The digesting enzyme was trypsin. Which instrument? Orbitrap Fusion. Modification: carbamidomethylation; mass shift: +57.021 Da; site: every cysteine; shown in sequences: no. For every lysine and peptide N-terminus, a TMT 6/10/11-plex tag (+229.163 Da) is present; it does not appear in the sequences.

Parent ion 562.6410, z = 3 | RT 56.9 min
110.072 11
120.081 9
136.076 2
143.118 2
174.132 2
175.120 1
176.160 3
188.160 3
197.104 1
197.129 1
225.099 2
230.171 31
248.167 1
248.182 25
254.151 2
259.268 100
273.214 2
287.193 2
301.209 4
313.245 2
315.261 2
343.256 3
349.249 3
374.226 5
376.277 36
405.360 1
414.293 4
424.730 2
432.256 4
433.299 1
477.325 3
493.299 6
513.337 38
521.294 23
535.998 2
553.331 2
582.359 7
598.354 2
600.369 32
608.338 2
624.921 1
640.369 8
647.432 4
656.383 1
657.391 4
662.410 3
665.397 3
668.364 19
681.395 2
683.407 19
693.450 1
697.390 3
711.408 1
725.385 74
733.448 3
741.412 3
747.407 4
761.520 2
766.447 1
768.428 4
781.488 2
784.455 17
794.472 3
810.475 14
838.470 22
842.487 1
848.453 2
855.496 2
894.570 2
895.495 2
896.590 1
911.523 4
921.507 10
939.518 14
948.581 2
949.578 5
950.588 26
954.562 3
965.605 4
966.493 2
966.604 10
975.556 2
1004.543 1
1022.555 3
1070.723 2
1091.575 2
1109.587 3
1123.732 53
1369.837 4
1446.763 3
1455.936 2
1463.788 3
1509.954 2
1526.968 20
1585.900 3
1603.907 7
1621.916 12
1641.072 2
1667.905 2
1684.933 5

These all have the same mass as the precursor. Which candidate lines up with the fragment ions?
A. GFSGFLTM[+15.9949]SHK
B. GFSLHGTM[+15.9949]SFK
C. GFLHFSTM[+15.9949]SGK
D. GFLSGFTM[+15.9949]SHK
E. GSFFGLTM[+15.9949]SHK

E fits best. How many b and y ions does each candidate match? 11 for A, 3 for B, 4 for C, 9 for D and 13 for E.

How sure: 99%
Assigned peaks: 725.385 b5, 513.337 y2, 376.277 y1, 600.369 y3, 230.171 cleaved tag, 521.294 b3, 838.470 b6, 668.364 b4, 683.407 y4-CH4SO, 784.455 y5-CH4SO, 810.475 a6, 939.518 b7, 110.072 H immonium, 921.507 b7-H2O, 120.081 F immonium, 640.369 a4, 582.359 y3-H2O, 493.299 a3, 374.226 b2, 911.523 a7, 747.407 y4, 697.390 a5, 954.562 y7-CH4SO, 1109.587 b9-CH4SO, 1022.555 b8-CH4SO, 424.730 y5²⁺, 848.453 y5, 287.193 b1